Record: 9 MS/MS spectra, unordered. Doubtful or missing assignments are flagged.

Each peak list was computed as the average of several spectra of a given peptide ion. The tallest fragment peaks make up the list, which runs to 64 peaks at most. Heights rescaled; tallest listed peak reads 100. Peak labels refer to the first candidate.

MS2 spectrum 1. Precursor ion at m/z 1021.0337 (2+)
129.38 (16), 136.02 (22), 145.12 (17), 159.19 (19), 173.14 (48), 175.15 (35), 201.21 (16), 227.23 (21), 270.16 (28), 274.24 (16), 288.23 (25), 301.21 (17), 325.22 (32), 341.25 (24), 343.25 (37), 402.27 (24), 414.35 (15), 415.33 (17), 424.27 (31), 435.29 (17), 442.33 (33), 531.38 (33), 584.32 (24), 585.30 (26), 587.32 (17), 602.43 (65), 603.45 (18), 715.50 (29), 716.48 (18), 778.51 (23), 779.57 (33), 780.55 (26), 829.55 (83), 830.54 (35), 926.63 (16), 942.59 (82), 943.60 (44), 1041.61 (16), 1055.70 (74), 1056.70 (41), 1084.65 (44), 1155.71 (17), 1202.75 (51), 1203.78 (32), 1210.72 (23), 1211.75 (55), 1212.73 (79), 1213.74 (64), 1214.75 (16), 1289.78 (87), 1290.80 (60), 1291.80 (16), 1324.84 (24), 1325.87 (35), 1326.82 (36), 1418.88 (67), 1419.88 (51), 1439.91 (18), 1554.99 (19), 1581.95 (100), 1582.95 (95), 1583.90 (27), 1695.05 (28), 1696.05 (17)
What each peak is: 136.02 -> imm(Y), 145.12 -> a2, 173.14 -> b2, 175.15 -> y1, 274.24 -> b3, 288.23 -> y2, 343.25 -> b4-H2O, 402.27 -> y3, 442.33 -> b5-H2O, 531.38 -> y4, 584.32 -> y5-H2O, 585.30 -> y5-NH3, 602.43 -> y5, 603.45 -> y5 M+1, 715.50 -> y6, 829.55 -> y7, 830.54 -> y7 M+1, 942.59 -> y8, 943.60 -> y8 M+1, 1055.70 -> y9, 1056.70 -> y9 M+1, 1202.75 -> y10, 1203.78 -> y10 M+1, 1212.73 -> b11, 1213.74 -> b11 M+1, 1289.78 -> y11, 1290.80 -> y11 M+1, 1326.82 -> b12, 1418.88 -> y12, 1419.88 -> y12 M+1, 1439.91 -> b13, 1581.95 -> y13, 1582.95 -> y13 M+1
Assignment: TATSVYESFLLNIAENLR
Assignment confidence: very strong

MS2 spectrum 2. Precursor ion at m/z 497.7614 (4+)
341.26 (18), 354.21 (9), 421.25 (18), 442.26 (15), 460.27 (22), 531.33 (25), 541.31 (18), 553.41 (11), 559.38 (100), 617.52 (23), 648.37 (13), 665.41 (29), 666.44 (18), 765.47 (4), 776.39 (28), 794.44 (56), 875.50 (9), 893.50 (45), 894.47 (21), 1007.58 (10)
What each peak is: 421.25 -> y3, 442.26 -> b10^2+, 531.33 -> a6, 541.31 -> b6-H2O, 553.41 -> y9^2+, 559.38 -> b6, 617.52 -> y11^2+, 648.37 -> y5-NH3, 665.41 -> y5, 776.39 -> y6-H2O, 794.44 -> y6, 875.50 -> y7-H2O, 893.50 -> y7, 894.47 -> y7 M+1
Assignment: VPASFGPVGAVLVEN[+0.9840]EHHK
Assignment confidence: strong

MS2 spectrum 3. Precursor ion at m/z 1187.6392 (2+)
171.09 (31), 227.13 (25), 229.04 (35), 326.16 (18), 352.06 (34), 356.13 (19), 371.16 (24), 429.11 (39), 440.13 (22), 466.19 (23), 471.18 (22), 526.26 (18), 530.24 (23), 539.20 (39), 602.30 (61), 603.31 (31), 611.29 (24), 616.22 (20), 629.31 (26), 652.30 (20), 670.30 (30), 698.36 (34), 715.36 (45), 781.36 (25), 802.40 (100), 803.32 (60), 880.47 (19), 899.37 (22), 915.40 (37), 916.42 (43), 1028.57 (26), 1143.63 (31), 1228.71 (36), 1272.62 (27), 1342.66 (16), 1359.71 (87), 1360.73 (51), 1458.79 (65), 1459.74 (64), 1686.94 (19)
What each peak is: 171.09 -> b2-H2O, 356.13 -> y3-H2O, 471.18 -> y4-NH3, 602.30 -> y5, 603.31 -> y5 M+1, 670.30 -> b7-H2O, 698.36 -> y6-NH3, 715.36 -> y6, 802.40 -> y7, 803.32 -> y7 M+1, 915.40 -> y8, 916.42 -> b9, 1028.57 -> y9, 1143.63 -> y10, 1272.62 -> y11, 1342.66 -> y12-NH3, 1359.71 -> y12, 1360.73 -> y12 M+1, 1458.79 -> y13, 1686.94 -> y15
Assignment: TSVSSLLEVVSEDLLSLNNNLK
Assignment confidence: strong

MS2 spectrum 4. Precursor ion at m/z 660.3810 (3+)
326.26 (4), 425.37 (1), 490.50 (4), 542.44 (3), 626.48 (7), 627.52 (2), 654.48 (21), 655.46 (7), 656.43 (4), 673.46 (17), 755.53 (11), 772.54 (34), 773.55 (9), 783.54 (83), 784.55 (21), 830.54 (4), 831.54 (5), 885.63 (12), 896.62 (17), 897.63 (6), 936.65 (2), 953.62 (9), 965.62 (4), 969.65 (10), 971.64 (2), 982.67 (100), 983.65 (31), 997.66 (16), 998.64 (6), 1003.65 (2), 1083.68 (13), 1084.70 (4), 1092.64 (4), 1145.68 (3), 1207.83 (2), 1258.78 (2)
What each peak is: 490.50 -> b9-H2O^2+, 542.44 -> y9^2+, 626.48 -> a6, 673.46 -> y5, 755.53 -> y6-NH3 or a7, 772.54 -> y6, 773.55 -> y6 M+1, 783.54 -> b7, 784.55 -> b7 M+1, 885.63 -> y7, 896.62 -> b8, 897.63 -> b8 M+1, 965.62 -> y8-NH3, 969.65 -> a9, 982.67 -> y8, 983.65 -> y8 M+1, 997.66 -> b9, 998.64 -> b9 M+1, 1083.68 -> y9, 1084.70 -> y9 M+1, 1207.83 -> b11
Assignment: RSSIPLEITPIVQQELR
Assignment confidence: strong

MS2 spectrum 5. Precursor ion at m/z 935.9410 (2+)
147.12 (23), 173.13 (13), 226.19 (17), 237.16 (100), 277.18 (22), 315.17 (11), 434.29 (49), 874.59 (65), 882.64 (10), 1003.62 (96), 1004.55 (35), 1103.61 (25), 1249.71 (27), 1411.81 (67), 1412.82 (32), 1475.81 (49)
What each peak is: 237.16 -> a2, 434.29 -> y3, 874.59 -> y7, 1003.62 -> y8, 1004.55 -> y8 M+1, 1249.71 -> y10, 1475.81 -> y12
Assignment: TYMPEM[+15.9949]VEVLIDC[+57.0215]VR
Assignment confidence: strong

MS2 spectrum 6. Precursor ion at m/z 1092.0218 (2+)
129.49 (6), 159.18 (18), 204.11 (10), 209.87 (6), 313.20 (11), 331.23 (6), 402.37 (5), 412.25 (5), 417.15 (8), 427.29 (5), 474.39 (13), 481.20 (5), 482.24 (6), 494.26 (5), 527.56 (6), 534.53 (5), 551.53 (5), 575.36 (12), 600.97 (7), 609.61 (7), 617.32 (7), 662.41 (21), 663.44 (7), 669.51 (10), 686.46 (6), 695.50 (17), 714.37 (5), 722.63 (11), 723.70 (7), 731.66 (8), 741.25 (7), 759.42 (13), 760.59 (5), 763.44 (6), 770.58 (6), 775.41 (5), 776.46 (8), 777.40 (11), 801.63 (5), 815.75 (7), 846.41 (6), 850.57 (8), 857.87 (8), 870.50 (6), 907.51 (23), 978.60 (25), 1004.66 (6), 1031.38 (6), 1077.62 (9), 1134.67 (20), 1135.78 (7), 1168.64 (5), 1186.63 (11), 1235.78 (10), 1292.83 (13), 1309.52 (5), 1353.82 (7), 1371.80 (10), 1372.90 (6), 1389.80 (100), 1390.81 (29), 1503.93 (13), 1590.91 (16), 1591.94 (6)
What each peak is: 159.18 -> imm(W), 204.11 -> y2, 402.37 -> a4, 412.25 -> b4-H2O, 474.39 -> y6, 575.36 -> b5-H2O or y7, 662.41 -> y8 or b6-H2O, 686.46 -> y17-H2O^2+, 695.50 -> y17^2+, 763.44 -> y9, 776.46 -> b7-H2O, 777.40 -> b7-NH3, 850.57 -> y10, 907.51 -> y11, 978.60 -> y12, 1077.62 -> y13, 1134.67 -> y14, 1135.78 -> y14 M+1, 1235.78 -> y15, 1292.83 -> y16, 1371.80 -> y17-H2O, 1372.90 -> y17-H2O M+1, 1389.80 -> y17, 1390.81 -> y17 M+1, 1503.93 -> y18, 1590.91 -> y19
Assignment: VGSWYSNPGTGVAGSTSTGGGVGK
Assignment confidence: very strong

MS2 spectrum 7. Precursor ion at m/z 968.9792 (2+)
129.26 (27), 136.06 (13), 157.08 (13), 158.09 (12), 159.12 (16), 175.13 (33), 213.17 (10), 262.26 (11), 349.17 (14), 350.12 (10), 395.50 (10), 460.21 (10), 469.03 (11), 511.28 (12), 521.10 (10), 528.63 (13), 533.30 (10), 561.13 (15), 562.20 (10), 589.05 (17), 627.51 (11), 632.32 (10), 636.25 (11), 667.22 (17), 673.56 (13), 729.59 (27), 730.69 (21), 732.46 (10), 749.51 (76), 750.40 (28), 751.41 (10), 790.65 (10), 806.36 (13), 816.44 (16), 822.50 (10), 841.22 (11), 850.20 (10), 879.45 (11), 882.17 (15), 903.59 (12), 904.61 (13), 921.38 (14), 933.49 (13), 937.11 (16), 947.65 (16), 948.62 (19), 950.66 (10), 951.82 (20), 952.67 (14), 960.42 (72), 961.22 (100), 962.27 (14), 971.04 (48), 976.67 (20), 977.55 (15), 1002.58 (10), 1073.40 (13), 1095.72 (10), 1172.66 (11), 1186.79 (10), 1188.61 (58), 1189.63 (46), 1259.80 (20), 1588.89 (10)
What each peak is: 129.26 -> a1, 136.06 -> imm(Y), 157.08 -> y1-H2O, 159.12 -> imm(W), 175.13 -> y1, 262.26 -> y2, 349.17 -> y3, 460.21 -> y4-H2O, 627.51 -> b6, 636.25 -> y6, 749.51 -> y7, 750.40 -> y7 M+1, 790.65 -> b7, 882.17 -> b16^2+ or y16-H2O^2+, 960.42 -> prec-H2O^2+, 961.22 -> y9, 962.27 -> y9 M+1, 976.67 -> b8, 977.55 -> b8 M+1, 1073.40 -> b9, 1188.61 -> b10, 1189.63 -> b10 M+1, 1588.89 -> b14
Assignment: RTQAVAYWPDISAESSR
Assignment confidence: very strong

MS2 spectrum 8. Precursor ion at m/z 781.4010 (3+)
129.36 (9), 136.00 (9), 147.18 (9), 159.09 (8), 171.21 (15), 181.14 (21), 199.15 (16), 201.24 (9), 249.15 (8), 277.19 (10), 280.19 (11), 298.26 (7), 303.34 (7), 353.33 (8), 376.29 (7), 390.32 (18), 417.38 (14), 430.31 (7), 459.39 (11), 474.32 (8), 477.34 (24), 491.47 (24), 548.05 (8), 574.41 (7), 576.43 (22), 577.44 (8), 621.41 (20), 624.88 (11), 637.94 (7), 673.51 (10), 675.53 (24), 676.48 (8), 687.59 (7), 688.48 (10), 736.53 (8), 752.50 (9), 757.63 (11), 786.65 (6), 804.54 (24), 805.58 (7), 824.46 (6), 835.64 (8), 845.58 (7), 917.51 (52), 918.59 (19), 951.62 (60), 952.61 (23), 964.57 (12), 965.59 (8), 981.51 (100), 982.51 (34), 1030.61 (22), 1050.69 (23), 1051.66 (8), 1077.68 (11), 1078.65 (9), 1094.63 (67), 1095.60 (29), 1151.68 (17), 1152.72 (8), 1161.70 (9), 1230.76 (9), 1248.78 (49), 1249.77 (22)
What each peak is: 136.00 -> b2^2+, 147.18 -> y1, 303.34 -> y3, 390.32 -> y4, 417.38 -> b3, 459.39 -> y5-H2O, 474.32 -> b4, 477.34 -> y5, 491.47 -> b8^2+, 548.05 -> b9^2+, 576.43 -> y6, 577.44 -> y6 M+1, 621.41 -> b5, 624.88 -> y12^2+, 637.94 -> b11-H2O^2+, 675.53 -> y7, 676.48 -> y7 M+1, 687.59 -> b12-H2O^2+, 752.50 -> b6, 786.65 -> y8-H2O, 804.54 -> y8, 805.58 -> y8 M+1, 951.62 -> y9, 952.61 -> y9 M+1, 964.57 -> b8-NH3, 965.59 -> b8-NH3 M+1, 981.51 -> b8, 982.51 -> b8 M+1, 1050.69 -> y10, 1051.66 -> y10 M+1, 1094.63 -> b9, 1095.60 -> b9 M+1, 1151.68 -> y11, 1152.72 -> y11 M+1, 1230.76 -> y12-H2O, 1248.78 -> y12, 1249.77 -> y12 M+1
Assignment: RLFGM[+15.9949]MNDLPTVFEVVSSGVK
Assignment confidence: moderate
Alternative assignments: RLFGMM[+15.9949]NDLPTVFEVVSSGVK (very weak)

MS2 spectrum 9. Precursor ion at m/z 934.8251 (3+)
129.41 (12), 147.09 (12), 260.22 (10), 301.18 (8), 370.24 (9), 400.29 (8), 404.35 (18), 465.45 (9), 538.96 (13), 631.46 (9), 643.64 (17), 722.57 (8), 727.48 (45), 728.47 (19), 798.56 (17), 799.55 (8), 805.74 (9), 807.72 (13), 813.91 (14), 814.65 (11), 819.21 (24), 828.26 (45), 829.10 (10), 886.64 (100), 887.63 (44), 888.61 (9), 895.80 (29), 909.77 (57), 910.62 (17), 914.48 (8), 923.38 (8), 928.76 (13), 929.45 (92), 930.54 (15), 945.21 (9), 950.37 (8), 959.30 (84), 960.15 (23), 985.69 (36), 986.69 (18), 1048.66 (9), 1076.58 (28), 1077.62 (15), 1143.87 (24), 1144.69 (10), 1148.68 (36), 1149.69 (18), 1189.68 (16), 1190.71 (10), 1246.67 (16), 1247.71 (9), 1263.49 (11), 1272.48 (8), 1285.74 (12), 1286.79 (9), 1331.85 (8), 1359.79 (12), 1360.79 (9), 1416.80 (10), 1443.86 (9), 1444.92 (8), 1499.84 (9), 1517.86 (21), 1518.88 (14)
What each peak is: 147.09 -> y1, 260.22 -> y2, 404.35 -> y4, 465.45 -> b9^2+, 538.96 -> b10^2+ or y16^3+, 631.46 -> y6, 643.64 -> y12^2+, 722.57 -> y14^2+, 727.48 -> b7, 728.47 -> b7 M+1, 798.56 -> b8 or y16-H2O^2+, 807.72 -> y16^2+, 819.21 -> b16-H2O^2+, 828.26 -> b16^2+, 886.64 -> y9, 887.63 -> y9 M+1, 909.77 -> b17^2+, 929.45 -> b9, 930.54 -> b9 M+1, 959.30 -> b18^2+, 985.69 -> y10, 986.69 -> y10 M+1, 1076.58 -> b10, 1077.62 -> b10 M+1, 1143.87 -> b22^2+, 1148.68 -> y11, 1149.69 -> y11 M+1, 1189.68 -> b11, 1190.71 -> b11 M+1, 1246.67 -> b12, 1247.71 -> b12 M+1, 1272.48 -> b25^2+, 1285.74 -> y12, 1286.79 -> y12 M+1, 1331.85 -> a13, 1359.79 -> b13, 1360.79 -> b13 M+1, 1416.80 -> b14, 1443.86 -> y14, 1444.92 -> y14 M+1, 1499.84 -> b15-H2O, 1517.86 -> b15, 1518.88 -> b15 M+1
Assignment: RISSPADAMFIGLGTHYVPSANLGSLK
Assignment confidence: very strong

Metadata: Species sampled: Zea mays. Ion dissociation was performed by HCD. Fragments were measured at unit resolution, so match them within 0.5 m/z.